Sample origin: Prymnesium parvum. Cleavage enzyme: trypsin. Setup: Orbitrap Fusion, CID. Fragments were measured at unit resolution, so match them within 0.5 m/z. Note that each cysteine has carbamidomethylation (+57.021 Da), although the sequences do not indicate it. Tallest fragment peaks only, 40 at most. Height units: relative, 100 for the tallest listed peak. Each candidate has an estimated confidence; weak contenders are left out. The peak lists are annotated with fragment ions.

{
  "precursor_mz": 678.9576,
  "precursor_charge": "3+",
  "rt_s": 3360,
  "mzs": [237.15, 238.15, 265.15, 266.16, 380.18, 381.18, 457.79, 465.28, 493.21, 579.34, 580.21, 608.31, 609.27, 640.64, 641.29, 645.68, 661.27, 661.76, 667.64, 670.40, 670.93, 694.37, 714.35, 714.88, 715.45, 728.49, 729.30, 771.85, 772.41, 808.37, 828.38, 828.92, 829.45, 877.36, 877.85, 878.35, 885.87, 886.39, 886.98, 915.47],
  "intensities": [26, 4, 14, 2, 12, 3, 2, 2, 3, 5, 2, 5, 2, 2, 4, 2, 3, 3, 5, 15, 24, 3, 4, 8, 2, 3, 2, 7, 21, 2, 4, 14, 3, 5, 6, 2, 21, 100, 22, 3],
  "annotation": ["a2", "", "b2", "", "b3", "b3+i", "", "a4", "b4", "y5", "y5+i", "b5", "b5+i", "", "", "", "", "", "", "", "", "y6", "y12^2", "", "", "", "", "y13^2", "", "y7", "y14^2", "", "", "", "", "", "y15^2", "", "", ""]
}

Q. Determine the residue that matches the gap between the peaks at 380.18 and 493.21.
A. It works out to 113.03, which fits leucine or isoleucine (L/I) (residue mass 113.08).

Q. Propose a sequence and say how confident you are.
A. TYDLDFKTENNDGSQCK
Assignment confidence: 99%

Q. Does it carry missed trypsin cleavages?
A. 1, C-terminal to K7.

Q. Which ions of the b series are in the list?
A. b2, b3, b4 and b5.

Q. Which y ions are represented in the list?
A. y5, y6, y7, y12, y13, y14 and y15.